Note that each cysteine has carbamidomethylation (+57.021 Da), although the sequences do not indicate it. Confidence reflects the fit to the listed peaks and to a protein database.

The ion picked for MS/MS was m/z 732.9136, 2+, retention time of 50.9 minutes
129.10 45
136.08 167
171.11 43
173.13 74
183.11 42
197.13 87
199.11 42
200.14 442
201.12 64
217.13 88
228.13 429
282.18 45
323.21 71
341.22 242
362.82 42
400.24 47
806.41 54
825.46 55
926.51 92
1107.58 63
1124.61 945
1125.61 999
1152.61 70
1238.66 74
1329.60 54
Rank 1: NLIPTTYLFINR [very likely]
Molecular formula: C69H109N17O18
Mass error: -0.7 ppm
Cleavages seen: 4 of 11
Precursor neutral mass: 1463.813 Da
Stretches of unproven order: N1-L2, P4-T5, Y7-R12
Peaks accounted for:
129.10 45 ?
136.08 167 imm. Y
171.11 43 int(PT-CO)
173.13 74 ?
183.11 42 ?
197.13 87 ?
199.11 42 int(PT)
200.14 442 a2
201.12 64 ?
217.13 88 ?
228.13 429 b2
282.18 45 ?
323.21 71 b3-H2O
341.22 242 b3
362.82 42 ?
400.24 47 ?
806.41 54 ?
825.46 55 y6
926.51 92 y7
1107.58 63 y9-NH3
1124.61 945 y9
1125.61 999 y9 isotope
1152.61 70 ?
1238.66 74 ?
1329.60 54 ?

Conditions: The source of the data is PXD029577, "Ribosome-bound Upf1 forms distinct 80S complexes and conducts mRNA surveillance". The sample originates from Saccharomyces cerevisiae. The study asks when and how the nonsense-mediated mRNA decay factors Upf1, Upf2 and Upf3 associate with ribosomes in yeast. FLAG-tagged wild-type and mutant Upf proteins were immunopurified with their bound ribosomes, and the input and immunopurified ribosome fractions were analysed by mass spectrometry. Biological triplicates of each strain were measured in technical triplicate. Conditions of this sample: method: Orbitrap Fusion Lumos, C-terminal FLAG tag dataset. The proteins underwent trypsin digestion.